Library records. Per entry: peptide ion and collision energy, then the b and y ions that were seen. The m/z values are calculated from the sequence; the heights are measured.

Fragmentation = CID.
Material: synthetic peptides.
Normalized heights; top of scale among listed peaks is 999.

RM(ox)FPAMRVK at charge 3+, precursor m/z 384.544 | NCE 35
147.113 60 y1
226.110 40 b3^2
246.181 10 y2
267.165 999 y4^2
274.636 70 b4^2
304.144 100 b2
310.155 50 b5^2
351.210 200 y6^2
375.675 40 b6^2
402.282 80 y3
424.744 40 y7^2
451.212 480 b3
453.725 210 b7^2
498.262 30 y8^2
503.260 220 b8^2
533.323 410 y4
548.265 100 b4
604.360 190 y5
619.302 330 b5
701.413 60 y6

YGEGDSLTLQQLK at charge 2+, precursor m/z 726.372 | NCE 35
221.092 80 b2
260.197 110 y2
350.135 170 b3
388.255 240 y3
407.156 90 b4
465.785 30 y8^2
516.314 679 y4
522.183 480 b5
523.298 110 y9^2
551.809 10 y10^2
609.215 80 b6
616.330 160 y11^2
629.398 669 y5
644.841 160 y12^2
730.446 150 y6
823.347 130 b8
843.530 559 y7
930.562 999 y8
936.431 210 b9
1045.589 300 y9
1064.490 150 b10
1102.610 789 y10
1192.548 150 b11
1231.653 70 y11
1288.674 130 y12
1305.632 270 b12

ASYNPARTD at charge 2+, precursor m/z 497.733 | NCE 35
159.076 20 b2
235.092 130 y2
280.145 30 y5^2
322.140 30 b3
337.167 20 y6^2
380.690 30 b7^2
391.194 180 y3
418.698 450 y7^2
431.214 110 b8^2
436.183 350 b4
462.231 90 y4
533.235 10 b5
559.283 999 y5
604.273 30 b6
673.326 320 y6
760.374 130 b7
836.390 80 y7
861.421 10 b8

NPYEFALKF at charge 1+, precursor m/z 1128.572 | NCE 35
375.166 24 b3
407.265 24 y3
478.302 35 y4
504.209 118 b4
625.371 141 y5
651.277 176 b5
722.314 999 b6
754.413 188 y6
835.398 870 b7
917.477 153 y7
963.493 223 b8
1014.529 129 y8

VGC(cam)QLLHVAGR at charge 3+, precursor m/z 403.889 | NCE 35
157.097 40 b2
270.156 50 y5^2
303.178 30 y3
317.128 30 b3
326.698 40 y6^2
383.240 40 y7^2
447.269 70 y8^2
518.274 30 b10^2
527.285 330 y9^2
539.305 30 y5
555.795 999 y10^2
558.270 10 b5
652.389 10 y6

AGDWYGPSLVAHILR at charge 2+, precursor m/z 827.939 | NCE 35
288.203 30 y2
401.287 60 y3
430.172 40 b4
454.787 20 y8^2
503.314 50 y9^2
531.825 80 y10^2
538.346 140 y4
593.235 150 b5
609.383 280 y5
613.356 110 y11^2
627.799 10 b12^2
650.257 80 b6
684.341 20 b13^2
706.396 440 y12^2
708.452 230 y6
740.883 20 b14^2
747.310 20 b7
763.909 140 y13^2
792.420 40 y14^2
821.536 70 y7
908.568 30 y8
947.426 40 b9
1005.620 559 y9
1046.494 80 b10
1062.642 999 y10
1117.531 50 b11
1225.705 210 y11
1254.590 70 b12
1367.674 60 b13
1480.758 70 b14

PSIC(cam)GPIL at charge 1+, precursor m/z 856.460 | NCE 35
298.176 60 b3
342.239 100 y3
399.260 90 y4
458.207 250 b4
515.228 100 b5
559.291 569 y5
612.281 60 b6
672.375 210 y6
725.365 999 b7
759.407 30 y7